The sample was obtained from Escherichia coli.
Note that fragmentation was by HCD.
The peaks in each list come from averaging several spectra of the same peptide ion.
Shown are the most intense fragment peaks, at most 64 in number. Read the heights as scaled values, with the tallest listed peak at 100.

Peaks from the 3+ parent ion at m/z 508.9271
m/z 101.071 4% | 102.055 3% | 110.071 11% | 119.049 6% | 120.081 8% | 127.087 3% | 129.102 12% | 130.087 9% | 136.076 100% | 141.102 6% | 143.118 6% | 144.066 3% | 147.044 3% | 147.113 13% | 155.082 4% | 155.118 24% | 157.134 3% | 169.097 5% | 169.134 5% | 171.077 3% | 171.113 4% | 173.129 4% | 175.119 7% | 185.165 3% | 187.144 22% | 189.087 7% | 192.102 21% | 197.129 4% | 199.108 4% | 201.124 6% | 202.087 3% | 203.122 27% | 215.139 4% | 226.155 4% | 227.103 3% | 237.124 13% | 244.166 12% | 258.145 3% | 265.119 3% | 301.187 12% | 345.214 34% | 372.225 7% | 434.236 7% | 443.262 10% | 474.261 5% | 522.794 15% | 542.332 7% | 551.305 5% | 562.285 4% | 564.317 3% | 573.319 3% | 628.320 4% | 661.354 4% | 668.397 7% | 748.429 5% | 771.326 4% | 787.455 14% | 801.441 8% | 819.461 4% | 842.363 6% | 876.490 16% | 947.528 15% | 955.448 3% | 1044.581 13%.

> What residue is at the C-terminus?
Lysine, written K.

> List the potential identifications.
{"YTDTPAGAALVAAGPK with a sodium ion in place of a proton (+21.982 Da); the site is not settled": "confident, 99%"}

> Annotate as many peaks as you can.
136.076 Imm-Y | 876.490 y10 | 947.528 y11 | 522.794 y12 2+ | 237.124 a2 | 1044.581 y12 | 748.429 y8 | 474.261 y11 2+ | 169.097 y1 | 819.461 y9 | 564.317 y6 | 573.319 y13 2+ | 265.119 b2

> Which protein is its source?
Phosphoenolpyruvate carboxykinase (ATP) (pckA, P22259), residues 524 to 539.

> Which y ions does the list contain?
y1, y6, y8, y9, y10, y11, y12 and y13.

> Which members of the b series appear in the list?
b2.

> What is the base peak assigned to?
The annotation at m/z 136.076 is Imm-Y, which stands for the immonium ion of tyrosine.